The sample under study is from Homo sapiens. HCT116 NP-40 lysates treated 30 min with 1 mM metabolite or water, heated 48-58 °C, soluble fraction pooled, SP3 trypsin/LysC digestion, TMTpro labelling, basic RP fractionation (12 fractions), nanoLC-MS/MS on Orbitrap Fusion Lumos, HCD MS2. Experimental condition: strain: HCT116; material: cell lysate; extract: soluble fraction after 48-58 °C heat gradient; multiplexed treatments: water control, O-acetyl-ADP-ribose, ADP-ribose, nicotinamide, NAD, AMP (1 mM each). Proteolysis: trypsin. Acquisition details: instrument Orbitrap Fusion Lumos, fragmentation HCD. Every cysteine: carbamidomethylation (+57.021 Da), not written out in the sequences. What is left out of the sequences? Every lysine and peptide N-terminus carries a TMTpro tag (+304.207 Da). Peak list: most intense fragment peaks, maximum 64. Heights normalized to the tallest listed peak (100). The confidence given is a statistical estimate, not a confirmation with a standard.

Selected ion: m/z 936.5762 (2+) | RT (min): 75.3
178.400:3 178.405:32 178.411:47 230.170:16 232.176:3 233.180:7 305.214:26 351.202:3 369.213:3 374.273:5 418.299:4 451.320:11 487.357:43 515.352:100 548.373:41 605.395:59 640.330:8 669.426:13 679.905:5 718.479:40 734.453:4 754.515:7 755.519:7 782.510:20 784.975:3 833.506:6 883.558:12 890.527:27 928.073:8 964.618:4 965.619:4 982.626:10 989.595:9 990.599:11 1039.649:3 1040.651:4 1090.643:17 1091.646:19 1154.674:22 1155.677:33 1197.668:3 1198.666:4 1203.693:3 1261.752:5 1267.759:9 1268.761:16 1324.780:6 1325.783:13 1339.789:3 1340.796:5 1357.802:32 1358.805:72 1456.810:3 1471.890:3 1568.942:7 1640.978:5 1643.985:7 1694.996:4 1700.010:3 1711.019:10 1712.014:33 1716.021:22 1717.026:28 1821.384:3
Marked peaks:
451.320  y1
548.373  y2
605.395  y3
718.479  y4
833.506  y5
890.527  y6
989.595  y7
1090.643  y8
1357.802  y11
515.352  b2
669.426  b4
782.510  b5
883.558  b6
982.626  b7
1039.649  b8
1154.674  b9
1267.759  b10
1324.780  b11
1339.789  y11-H2O
964.618  b7-H2O
374.273  a1
487.357  a2
754.515  a5
369.213  internal PGIT
305.214  intact tag
965.619  b7-H2O iso1
990.599  y7 iso1
1040.651  b8 iso1
1091.646  y8 iso1
1340.796  y11-H2O iso1
Match: PLPGITVGDIGPK [0.99]
Modifications: only the fixed ones; Molecular formula: C74[13C]14H148N16[15N]4O23; Precursor mass error: +0.1 ppm; Matched intensity: 57%; Bond coverage: 10 of 12; Protein's organism: Homo sapiens; Measured neutral mass: 1871.138 Da; Order not shown by the fragments: P1-L2, P3-G4